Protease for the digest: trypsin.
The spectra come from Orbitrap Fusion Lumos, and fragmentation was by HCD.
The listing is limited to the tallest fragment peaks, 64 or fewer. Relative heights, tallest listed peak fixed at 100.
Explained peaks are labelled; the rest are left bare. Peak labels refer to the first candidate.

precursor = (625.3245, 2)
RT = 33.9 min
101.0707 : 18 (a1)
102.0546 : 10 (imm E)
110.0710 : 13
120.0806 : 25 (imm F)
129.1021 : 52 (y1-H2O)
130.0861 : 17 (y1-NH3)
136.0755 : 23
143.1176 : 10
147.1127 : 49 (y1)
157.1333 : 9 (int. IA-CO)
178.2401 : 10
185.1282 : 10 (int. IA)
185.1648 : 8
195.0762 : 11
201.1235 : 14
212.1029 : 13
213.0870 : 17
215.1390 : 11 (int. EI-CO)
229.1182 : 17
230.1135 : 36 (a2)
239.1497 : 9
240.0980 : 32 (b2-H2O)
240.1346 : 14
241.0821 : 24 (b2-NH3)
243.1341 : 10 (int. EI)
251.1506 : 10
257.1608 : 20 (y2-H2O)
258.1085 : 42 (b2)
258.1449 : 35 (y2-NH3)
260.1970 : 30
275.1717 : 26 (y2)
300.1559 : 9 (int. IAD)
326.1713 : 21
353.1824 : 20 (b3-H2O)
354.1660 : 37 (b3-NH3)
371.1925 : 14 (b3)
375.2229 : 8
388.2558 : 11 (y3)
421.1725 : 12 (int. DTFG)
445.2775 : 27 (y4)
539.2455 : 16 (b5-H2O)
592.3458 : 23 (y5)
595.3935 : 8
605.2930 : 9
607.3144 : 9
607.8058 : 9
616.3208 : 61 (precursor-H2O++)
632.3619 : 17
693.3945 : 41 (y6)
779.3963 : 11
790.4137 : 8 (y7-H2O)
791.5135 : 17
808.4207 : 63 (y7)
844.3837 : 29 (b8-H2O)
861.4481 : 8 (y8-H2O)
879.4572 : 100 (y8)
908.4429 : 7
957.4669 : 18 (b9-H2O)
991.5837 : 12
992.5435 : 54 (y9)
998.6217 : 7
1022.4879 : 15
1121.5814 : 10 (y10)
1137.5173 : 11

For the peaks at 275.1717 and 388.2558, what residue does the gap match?
They sit 113.0841 apart, and that matches leucine or isoleucine (L/I) (residue mass 113.0841).

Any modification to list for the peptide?
No, nothing to report.

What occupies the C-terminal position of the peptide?
The residue is lysine (K).

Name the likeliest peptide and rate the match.
QEIADTFGIQK 0.99
Probably mixed in: LDNEM[Oxidation]SVADLK [z=2] - 229.1182 = b2, 260.1970 = y2, 375.2229 = y3, 632.3619 = y6, 779.3963 = y7, 908.4429 = y8, 1022.4879 = y9, 1137.5173 = y10